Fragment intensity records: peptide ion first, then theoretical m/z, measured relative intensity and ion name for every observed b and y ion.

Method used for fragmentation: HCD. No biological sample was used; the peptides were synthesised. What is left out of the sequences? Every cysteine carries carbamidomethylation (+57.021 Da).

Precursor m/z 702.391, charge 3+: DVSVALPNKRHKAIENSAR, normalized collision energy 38
175.119 22 y1+
215.103 35 b2+
246.156 3 y2+
302.135 24 b3+
333.188 2 y3+
401.203 5 b4+
444.749 1 y8++
447.231 13 y4+
472.240 5 b5+
513.278 2 y9++
576.274 5 y5+
591.329 5 y10++
655.376 5 y11++
682.377 1 b7+
689.358 6 y6+
712.397 5 y12++
760.395 15 y7+
760.924 100 y13++
817.466 33 y14++
852.984 78 y15++
888.490 7 y8+
902.519 18 y16++
946.035 56 y17++
1025.549 15 y9+

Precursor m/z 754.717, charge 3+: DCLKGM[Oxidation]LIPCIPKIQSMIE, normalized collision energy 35
148.060 100 y1+
259.126 2 b4++
261.145 78 y2+
276.065 41 b2+
361.154 35 b6++
389.149 17 b3+
392.185 3 y3+
417.696 28 b7++
473.257 7 y8++
474.238 10 b8++
479.217 3 y4+
517.244 5 b4+
522.764 2 b9++
574.265 9 b5+
607.276 3 y5+
658.341 16 y11++
720.360 3 y6+
721.301 56 b6+
828.438 4 b14++
834.385 97 b7+
848.455 4 y7+
892.467 2 b15++
935.983 6 b16++
945.507 49 y8+
947.469 68 b8+
1001.503 3 b17++
1058.591 8 y9+
1204.552 5 b10+
1315.675 29 y11+
1317.636 13 b11+

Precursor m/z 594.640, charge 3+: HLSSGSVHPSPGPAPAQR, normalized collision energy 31
175.119 8 y1+
251.150 66 b2+
397.219 61 y8++
403.201 43 b8++
471.267 9 y4+
489.262 32 y10++
495.244 42 b10++
557.791 8 y11++
572.281 12 b12++
668.336 35 b7+
766.384 100 y16++
793.432 70 y8+
805.395 32 b8+
822.926 39 y17++
880.464 18 y9+
977.516 63 y10+

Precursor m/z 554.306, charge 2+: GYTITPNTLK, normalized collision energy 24
147.113 29 y1+
221.092 30 b2+
322.140 49 b3+
444.263 31 y8++
536.271 50 b5+
572.340 47 y5+
633.324 8 b6+
673.388 100 y6+
786.472 39 y7+
887.520 39 y8+

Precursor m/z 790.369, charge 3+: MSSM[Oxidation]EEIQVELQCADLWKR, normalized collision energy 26
175.119 18 y1+
219.080 24 b2+
303.214 10 y2+
489.293 10 y3+
582.190 8 b5+
595.311 18 y9++
602.377 19 y4+
659.832 13 y10++
709.366 30 y11++
711.232 13 b6+
717.404 9 y5+
773.396 62 y12++
788.441 14 y6+
829.938 56 y13++
894.459 65 y14++
948.472 33 y7+
958.980 100 y15++
1032.498 36 y16++
1076.014 70 y17++
1076.531 91 y8+
1119.530 70 y18++
1189.615 14 y9+
1318.657 22 y10+
1545.784 11 y12+

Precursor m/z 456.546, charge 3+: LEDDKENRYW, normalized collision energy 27
205.097 5 y1+
243.134 10 b2+
301.145 1 b5++
358.161 1 b3+
365.666 1 b6++
368.160 3 y2+
448.225 13 y6++
473.188 1 b4+
500.738 1 b8++
505.738 26 y7++
524.262 2 y3+
563.252 74 y8++
582.270 1 b9++
627.773 100 y9++
638.305 12 y4+
767.347 17 y5+
895.442 2 y6+
1010.469 1 y7+
1125.496 1 y8+

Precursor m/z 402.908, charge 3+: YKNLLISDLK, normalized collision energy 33
136.074 40 imm(Y)
147.113 52 y1+
231.632 1 y4++
260.197 100 y2+
288.174 1 y5++
292.166 21 b2+
375.224 18 y3+
406.208 20 b3+
416.750 1 b7++
462.256 82 y4+
474.263 31 b8++
519.293 39 b4+
575.340 81 y5+
632.377 14 b5+
688.424 3 y6+
832.493 1 b7+

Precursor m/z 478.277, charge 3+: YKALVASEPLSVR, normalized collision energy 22
175.119 1 y1+
181.113 1 y3++
237.655 1 y4++
274.187 3 y2+
286.182 100 y5++
288.181 1 b5++
292.166 3 b2+
323.700 2 b6++
350.703 1 y6++
361.219 11 y3+
363.203 1 b3+
367.216 3 b7++
394.219 2 y7++
429.738 1 y8++
431.737 10 b8++
474.303 7 y4+
476.287 2 b4+
479.272 1 y9++
480.263 2 b9++
536.805 1 b10++
571.356 80 y5+
575.355 7 b5+
580.322 1 b11++
635.380 1 y12++
646.392 9 b6+
700.399 4 y6+
733.424 7 b7+
787.431 4 y7+
858.468 1 y8+
862.467 13 b8+
959.520 1 b9+

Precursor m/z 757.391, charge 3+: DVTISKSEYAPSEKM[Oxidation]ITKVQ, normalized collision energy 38
147.076 93 y1+
215.103 100 b2+
246.145 48 y2+
316.150 98 b3+
374.240 29 y3+
429.234 10 b4+
432.255 3 y7++
475.287 24 y4+
516.266 12 b5+
588.372 12 y5+
588.818 8 y10++
596.298 5 b11++
624.337 5 y11++
731.393 7 b7+
735.407 12 y6+
860.436 13 b8+
863.502 3 y7+
1023.499 3 b9+
1176.629 8 y10+
1247.666 4 y11+

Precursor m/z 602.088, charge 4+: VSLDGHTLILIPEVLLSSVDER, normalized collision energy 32
175.119 30 y1+
187.108 26 b2+
304.162 57 y2+
419.188 13 y3+
518.257 14 y4+
525.303 18 b10++
581.845 9 b11++
605.289 10 y5+
622.330 32 y11++
692.321 69 y6+
805.405 100 y7+
823.431 13 b8+
918.489 60 y8+
936.515 40 b9+
1017.557 25 y9+
1049.599 59 b10+
1146.600 11 y10+
1162.683 46 b11+
1243.653 19 y11+

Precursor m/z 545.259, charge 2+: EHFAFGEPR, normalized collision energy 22
175.119 1 y1+
267.109 97 b2+
272.172 72 y2+
401.214 4 y3+
412.208 1 y7++
414.177 43 b3+
458.236 46 y4+
480.738 30 y8++
485.214 18 b4+
605.304 44 y5+
632.283 12 b5+
676.341 60 y6+
689.304 3 b6+
818.347 27 b7+
823.410 100 y7+
915.400 1 b8+

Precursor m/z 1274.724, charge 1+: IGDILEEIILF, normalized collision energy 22
512.308 3 b5+
641.350 5 b6+
770.393 32 b7+
883.477 80 b8+
996.561 100 b9+
1109.645 58 b10+